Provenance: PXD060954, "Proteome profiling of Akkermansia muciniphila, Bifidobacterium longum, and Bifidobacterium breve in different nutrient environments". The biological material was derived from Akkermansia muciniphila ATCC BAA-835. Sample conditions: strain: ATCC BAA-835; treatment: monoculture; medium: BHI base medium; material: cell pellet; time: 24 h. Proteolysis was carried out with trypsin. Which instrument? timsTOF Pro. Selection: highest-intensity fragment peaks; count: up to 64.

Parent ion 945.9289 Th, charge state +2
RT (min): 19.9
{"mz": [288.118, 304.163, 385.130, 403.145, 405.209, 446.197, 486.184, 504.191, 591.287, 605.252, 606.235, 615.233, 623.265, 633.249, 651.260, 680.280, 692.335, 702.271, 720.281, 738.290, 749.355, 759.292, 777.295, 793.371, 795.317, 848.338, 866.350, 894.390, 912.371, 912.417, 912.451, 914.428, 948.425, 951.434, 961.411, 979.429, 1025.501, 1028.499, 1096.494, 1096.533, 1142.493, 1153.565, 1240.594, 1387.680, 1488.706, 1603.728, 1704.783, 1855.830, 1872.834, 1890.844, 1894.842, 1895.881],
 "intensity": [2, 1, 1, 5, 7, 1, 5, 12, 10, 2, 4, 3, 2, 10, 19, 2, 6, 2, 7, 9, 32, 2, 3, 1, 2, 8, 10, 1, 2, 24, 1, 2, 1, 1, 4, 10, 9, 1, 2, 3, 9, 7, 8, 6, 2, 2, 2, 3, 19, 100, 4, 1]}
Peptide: ADTDTFSGALYGTWTER
Probability: 99%
Close rivals: nothing close
Monoisotopic mass: 1889.8432 Da
Cleavages seen: 14 of 16
Protein: Outer membrane autotransporter barrel domain protein (Amuc_0687, B2UPY9)
Protein positions: 885-901
Observed mass: 1889.843 Da
Residues whose order the peaks leave open: A1-D2, E16-R17
Matched peaks: {"304.163": "y2", "405.209": "y3", "591.287": "y4", "692.335": "y5", "749.355": "y6", "912.417": "y7", "1025.501": "y8", "1096.533": "y9", "1153.565": "y10", "1240.594": "y11", "1488.706": "y13", "1603.728": "y14", "1704.783": "y15", "288.118": "b3", "403.145": "b4", "504.191": "b5", "651.260": "b6", "738.290": "b7", "795.317": "b8", "866.350": "b9", "979.429": "b10", "1142.493": "b11", "793.371": "y14-H2O^2+", "385.130": "b4-H2O", "486.184": "b5-H2O", "633.249": "b6-H2O", "720.281": "b7-H2O", "777.295": "b8-H2O", "848.338": "b9-H2O", "623.265": "a6", "951.434": "a10", "1890.844": "parent"}